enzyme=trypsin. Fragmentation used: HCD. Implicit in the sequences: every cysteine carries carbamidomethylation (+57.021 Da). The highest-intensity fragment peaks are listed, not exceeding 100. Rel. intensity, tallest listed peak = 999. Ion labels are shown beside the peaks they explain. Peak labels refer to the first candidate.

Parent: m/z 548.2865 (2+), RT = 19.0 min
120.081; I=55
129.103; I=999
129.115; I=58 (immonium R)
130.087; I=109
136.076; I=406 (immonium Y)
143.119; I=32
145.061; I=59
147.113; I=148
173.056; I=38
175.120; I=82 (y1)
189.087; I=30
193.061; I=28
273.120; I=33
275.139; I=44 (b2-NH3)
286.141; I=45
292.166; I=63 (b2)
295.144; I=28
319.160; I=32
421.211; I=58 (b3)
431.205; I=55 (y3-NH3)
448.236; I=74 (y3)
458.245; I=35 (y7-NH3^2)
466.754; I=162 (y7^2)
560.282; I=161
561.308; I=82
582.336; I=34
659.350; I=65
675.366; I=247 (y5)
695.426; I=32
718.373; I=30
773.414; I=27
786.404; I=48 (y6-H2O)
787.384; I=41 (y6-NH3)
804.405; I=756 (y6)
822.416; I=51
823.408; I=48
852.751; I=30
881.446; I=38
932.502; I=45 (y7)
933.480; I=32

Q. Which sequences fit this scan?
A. YKENICLR
How sure: near certain, 99%